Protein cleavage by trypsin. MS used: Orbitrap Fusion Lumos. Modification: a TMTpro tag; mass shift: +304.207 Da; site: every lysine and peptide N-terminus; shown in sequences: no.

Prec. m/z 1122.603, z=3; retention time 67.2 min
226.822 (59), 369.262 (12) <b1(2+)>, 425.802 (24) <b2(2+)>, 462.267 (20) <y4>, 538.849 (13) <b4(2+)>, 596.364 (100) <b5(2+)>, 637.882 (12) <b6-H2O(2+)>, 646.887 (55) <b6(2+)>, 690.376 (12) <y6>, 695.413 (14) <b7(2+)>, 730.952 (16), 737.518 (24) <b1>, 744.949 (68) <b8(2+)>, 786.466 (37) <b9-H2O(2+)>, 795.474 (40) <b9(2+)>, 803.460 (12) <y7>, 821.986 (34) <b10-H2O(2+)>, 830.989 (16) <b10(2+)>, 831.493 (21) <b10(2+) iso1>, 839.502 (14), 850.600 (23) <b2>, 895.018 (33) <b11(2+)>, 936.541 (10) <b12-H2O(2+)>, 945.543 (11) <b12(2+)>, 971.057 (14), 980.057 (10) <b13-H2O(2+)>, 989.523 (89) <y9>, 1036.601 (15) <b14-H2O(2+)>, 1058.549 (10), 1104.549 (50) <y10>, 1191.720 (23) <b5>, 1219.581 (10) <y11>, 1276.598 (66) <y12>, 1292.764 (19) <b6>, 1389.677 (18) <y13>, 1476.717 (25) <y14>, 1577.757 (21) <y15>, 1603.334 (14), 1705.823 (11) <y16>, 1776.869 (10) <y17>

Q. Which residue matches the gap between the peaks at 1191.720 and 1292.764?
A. That is a gap of 101.044, so it matches threonine (T) (residue mass 101.048).

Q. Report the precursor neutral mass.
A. Using (m/z − 1.00728) × 3, the mass is 3364.787 Da.

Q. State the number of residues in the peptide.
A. A total of 26 residues.

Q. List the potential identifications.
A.
1. KLPEDTPVTAQTSIGDN[Deamidated]GEIVESTVR, probability 99%